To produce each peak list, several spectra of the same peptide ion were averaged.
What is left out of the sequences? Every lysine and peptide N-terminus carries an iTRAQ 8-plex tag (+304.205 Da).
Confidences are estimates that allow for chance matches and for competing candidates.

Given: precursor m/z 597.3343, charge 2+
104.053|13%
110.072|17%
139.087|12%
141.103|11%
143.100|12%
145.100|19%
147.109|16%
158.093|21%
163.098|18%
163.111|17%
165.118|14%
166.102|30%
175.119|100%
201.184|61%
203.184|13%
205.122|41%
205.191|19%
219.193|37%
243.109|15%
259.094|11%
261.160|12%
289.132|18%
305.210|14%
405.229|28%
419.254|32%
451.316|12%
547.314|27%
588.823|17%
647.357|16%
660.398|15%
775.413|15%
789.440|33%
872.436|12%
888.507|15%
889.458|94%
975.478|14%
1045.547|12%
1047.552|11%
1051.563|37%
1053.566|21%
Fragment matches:
175.12 y1
405.23 y3
647.36 y5
775.41 y6
419.25 b1
547.31 b2
660.40 b3
789.44 b4
888.51 b5
158.09 y1-NH3
289.13 y2-NH3
588.82 p-NH3^2
104.05 immonium M
305.21 tag ion
Call: NQLEVMR (prob. 99%)
Mods: only the fixed ones
Formula: C43[13C]7H88N15[15N]O15S
Share of listed intensity explained: 38%
Bond coverage: 6 of 6
Source protein: Malate synthase A (aceB, P08997)
Location: 388-394

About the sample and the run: The sample analysed here came from Escherichia coli. Peptide fragmentation: HCD.